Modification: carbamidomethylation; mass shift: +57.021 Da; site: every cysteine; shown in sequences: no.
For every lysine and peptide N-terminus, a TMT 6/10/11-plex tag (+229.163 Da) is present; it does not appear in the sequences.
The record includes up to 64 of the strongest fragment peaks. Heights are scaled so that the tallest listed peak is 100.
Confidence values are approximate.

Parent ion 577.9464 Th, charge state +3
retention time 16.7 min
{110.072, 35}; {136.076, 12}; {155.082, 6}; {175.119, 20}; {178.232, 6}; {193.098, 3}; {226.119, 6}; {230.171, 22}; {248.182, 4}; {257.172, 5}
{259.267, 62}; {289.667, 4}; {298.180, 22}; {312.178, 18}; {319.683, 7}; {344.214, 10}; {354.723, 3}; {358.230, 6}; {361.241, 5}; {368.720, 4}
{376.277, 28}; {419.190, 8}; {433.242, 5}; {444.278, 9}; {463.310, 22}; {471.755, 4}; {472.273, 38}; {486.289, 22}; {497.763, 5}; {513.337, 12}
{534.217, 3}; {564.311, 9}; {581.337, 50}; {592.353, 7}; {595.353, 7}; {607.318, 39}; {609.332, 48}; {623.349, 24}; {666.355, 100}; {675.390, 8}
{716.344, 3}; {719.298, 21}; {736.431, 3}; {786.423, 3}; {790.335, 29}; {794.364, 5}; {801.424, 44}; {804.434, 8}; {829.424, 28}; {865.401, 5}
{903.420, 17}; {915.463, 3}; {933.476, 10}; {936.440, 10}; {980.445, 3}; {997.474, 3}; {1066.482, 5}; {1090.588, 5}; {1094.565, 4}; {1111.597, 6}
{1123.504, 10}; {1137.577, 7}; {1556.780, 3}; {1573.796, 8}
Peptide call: NQHGYLAGQDDER 99%
Modifications: only the fixed ones
Calculated monoisotopic mass: 1730.8175 Da
Error: -0.1 ppm
Matched intensity: 54%
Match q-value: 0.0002
From protein: Probable murein peptide carboxypeptidase (ykfA, O34851)
Residues: 56-68
Protein's organism: Bacillus subtilis
Neutral mass: 1730.817 Da
Residues whose order the peaks leave open: G8-Q9, D11-E12
Labelled peaks: [(175.119, "y1"), (419.190, "y3"), (534.217, "y4"), (719.298, "y6"), (790.335, "y7"), (903.420, "y8"), (1066.482, "y9"), (1123.504, "y10"), (344.214, "b1"), (472.273, "b2"), (609.332, "b3"), (666.355, "b4"), (829.424, "b5"), (471.755, "b6(2+)"), (444.278, "a2"), (581.337, "a3"), (801.424, "a5"), (110.072, "imm. H"), (136.076, "imm. Y"), (230.171, "cleaved tag")]
Likely interfering peptide: QQHIEEM[+15.9949]ESK/3 at m/z 578.30, with y1 376.277, y2 463.310, b2 486.289, y3 592.353, b3 623.349, b4 736.431, y6 997.474

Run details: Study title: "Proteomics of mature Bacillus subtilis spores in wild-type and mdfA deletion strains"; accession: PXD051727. The sample is from Bacillus subtilis PY79. Sample details: strain: PY79; material: mature spores; extract: high pH reversed-phase peptide fraction; fraction: 1. The protein sample was treated with trypsin for digestion. Tandem mass spectra were obtained on Orbitrap Fusion.